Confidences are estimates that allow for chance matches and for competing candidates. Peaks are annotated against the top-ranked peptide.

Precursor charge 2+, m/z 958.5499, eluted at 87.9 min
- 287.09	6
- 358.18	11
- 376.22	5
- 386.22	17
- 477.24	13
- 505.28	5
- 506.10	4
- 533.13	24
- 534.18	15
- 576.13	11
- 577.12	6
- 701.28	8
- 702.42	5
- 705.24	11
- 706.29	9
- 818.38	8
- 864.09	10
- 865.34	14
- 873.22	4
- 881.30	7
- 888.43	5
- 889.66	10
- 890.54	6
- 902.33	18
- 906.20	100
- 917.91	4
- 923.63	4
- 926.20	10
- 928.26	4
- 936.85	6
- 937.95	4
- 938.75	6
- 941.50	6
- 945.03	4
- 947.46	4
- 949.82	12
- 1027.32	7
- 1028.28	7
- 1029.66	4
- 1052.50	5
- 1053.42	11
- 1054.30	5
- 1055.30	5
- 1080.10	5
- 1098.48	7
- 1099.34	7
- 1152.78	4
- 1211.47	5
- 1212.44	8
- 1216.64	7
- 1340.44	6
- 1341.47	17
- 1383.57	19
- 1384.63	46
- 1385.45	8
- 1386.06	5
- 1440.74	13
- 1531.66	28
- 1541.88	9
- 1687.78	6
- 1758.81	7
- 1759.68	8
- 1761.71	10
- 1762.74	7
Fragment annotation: 533.13 b3; 1383.57 y10; 386.22 b2; 477.24 y2; 705.24 y4; 576.13 y3; 358.18 a2 or y1-18; 864.09 b6; 889.66 y6; 818.38 y5; 701.28 b5; 1098.48 b8; 1027.32 b7; 890.54 y6 isotope; 1340.44 b10; 287.09 b1; 505.28 a3; 376.22 y1; 1211.47 b9; 702.42 b5 isotope; 1052.50 y7
Sequences that fit:
  [TMT6plex]-GVFPAYYAIEVTK[TMT6plex] - 99%
Calculated monoisotopic mass: 1915.0861 Da; Mass error: -0.4 ppm; Matched intensity: 30%; Bonds covered: 11 of 12; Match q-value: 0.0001; Taxon: Mus musculus

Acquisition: Sample source (organism): Mus musculus. The digestion used trypsin. The fragmentation method was CID. Low-resolution MS/MS; allow 0.5 m/z on fragment masses.